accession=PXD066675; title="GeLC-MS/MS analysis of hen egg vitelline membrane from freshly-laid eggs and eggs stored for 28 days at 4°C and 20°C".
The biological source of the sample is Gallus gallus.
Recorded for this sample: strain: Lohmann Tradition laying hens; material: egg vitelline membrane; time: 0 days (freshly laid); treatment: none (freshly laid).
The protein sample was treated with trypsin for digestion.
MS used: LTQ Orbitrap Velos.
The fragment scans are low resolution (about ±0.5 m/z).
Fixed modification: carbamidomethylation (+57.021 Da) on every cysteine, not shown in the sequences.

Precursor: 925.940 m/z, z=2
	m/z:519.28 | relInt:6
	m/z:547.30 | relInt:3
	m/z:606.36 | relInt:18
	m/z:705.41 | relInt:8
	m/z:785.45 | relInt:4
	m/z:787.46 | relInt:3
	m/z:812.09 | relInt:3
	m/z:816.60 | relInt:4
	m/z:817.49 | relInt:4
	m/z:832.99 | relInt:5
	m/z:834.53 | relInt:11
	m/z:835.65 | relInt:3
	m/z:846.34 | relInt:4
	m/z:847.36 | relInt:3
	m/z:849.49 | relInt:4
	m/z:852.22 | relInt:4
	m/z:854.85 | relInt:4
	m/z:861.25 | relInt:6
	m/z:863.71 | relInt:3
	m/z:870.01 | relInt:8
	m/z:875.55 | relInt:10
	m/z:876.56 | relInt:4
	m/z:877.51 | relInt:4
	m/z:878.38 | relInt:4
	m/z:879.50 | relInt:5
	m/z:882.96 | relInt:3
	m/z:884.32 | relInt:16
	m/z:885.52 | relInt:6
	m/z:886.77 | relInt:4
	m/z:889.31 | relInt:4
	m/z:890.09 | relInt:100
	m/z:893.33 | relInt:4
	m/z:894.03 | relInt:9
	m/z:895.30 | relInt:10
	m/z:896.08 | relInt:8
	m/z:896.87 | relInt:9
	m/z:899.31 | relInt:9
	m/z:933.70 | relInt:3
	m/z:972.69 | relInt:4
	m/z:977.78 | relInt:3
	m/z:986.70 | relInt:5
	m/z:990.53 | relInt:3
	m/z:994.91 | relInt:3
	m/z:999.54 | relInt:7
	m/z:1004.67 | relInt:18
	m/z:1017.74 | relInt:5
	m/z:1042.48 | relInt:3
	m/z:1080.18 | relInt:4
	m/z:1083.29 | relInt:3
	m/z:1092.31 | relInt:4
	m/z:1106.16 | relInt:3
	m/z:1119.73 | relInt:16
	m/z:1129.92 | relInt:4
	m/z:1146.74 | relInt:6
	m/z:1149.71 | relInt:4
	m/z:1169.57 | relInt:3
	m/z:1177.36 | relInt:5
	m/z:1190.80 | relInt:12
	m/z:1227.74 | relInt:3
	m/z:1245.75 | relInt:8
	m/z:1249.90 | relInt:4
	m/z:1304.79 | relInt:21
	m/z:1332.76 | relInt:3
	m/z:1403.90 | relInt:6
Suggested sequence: VSNM(+15.99)VNADGLEVSWWK (firm)
Formula: C82H123N21O26S; Calculated mass: 1849.8669 Da; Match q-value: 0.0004
Peak assignments: 1304.79 [y11]; 1004.67 [y8]; 606.36 [y4]; 1119.73 [y9]; 1190.80 [y10]; 834.53 [y6]; 1245.75 [b12]; 705.41 [y5]; 999.54 [b10-18]; 1403.90 [y12]; 1146.74 [b11]; 1017.74 [b10]; 986.70 [y8-18]; 817.49 [y6-17]; 816.60 [y6-18]; 835.65 [y6 isotope]; 1332.76 [b13]; 1227.74 [b12-18]; 547.30 [b5]